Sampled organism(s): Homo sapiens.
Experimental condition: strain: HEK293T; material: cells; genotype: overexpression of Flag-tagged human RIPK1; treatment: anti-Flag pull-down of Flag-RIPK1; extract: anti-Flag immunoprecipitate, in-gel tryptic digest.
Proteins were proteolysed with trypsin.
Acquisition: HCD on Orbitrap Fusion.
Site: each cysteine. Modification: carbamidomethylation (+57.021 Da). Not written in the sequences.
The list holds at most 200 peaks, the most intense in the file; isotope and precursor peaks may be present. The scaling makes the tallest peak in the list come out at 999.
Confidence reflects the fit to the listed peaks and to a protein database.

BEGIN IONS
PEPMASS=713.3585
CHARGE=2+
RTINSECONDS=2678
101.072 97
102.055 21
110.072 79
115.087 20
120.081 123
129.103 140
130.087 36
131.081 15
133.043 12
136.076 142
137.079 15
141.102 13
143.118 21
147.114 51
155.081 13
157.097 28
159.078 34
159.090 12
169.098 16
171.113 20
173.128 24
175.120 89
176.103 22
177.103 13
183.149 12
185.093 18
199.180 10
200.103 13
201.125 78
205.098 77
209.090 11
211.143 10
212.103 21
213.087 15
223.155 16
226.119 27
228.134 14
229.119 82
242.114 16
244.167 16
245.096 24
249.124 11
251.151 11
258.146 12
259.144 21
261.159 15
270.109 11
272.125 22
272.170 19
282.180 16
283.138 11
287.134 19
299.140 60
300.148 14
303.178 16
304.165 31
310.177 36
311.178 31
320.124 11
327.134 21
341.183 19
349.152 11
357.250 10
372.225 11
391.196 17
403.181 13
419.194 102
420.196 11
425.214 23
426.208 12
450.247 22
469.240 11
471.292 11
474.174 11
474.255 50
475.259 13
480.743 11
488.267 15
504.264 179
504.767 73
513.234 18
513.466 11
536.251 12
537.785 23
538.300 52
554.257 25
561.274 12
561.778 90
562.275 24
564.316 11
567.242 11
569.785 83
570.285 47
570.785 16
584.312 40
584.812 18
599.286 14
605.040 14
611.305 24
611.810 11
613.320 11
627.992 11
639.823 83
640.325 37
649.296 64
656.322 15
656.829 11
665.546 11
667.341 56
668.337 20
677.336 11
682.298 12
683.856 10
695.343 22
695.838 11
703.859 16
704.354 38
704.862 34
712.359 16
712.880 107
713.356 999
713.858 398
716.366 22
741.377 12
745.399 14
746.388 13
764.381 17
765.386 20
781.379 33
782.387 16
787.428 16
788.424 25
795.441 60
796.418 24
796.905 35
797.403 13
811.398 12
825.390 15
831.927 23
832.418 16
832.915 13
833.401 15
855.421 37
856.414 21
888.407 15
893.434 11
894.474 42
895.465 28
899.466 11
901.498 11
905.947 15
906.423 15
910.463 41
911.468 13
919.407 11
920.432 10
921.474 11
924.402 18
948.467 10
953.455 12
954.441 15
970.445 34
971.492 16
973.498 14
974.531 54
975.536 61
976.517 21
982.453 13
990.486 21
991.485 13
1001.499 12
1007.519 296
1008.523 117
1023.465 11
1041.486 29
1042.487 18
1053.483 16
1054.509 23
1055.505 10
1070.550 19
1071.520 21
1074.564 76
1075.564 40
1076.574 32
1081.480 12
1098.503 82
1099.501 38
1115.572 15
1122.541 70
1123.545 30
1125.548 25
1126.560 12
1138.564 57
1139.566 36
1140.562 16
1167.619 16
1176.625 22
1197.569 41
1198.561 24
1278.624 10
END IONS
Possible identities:
- FGVDPDKELSYR, 99%
PTMs: none
Theoretical neutral mass: 1424.6936 Da
Precursor mass error: +6.2 ppm
Cleavages seen: 10 of 11
Protein's organism: Homo sapiens
Residues the ladder does not order: S10-Y11
Ions assigned:
175.120  y1
425.214  y3
538.300  y4
667.341  y5
795.441  y6
910.463  y7
1007.519  y8
504.264  y8^2
1122.541  y9
561.778  y9^2
611.305  y10^2
1278.624  y11
639.823  y11^2
205.098  b2
304.165  b3
419.194  b4
888.407  b8
1001.499  b9
893.434  y7-NH3
990.486  y8-NH3
536.251  b10-NH3^2
177.103  a2
391.196  a4
973.498  a9
704.354  parent-H2O^2
713.356  parent^2
272.125  int. GVD
341.183  int. PDK
102.055  Imm-E
120.081  Imm-F
136.076  Imm-Y
137.079  Imm-Y iso1
420.196  b4 iso1
504.767  y8^2 iso1
562.275  y9^2 iso1
611.810  y10^2 iso1
640.325  y11^2 iso1
713.858  parent^2 iso1
911.468  y7 iso1
991.485  y8-NH3 iso1
1008.523  y8 iso1
1123.545  y9 iso1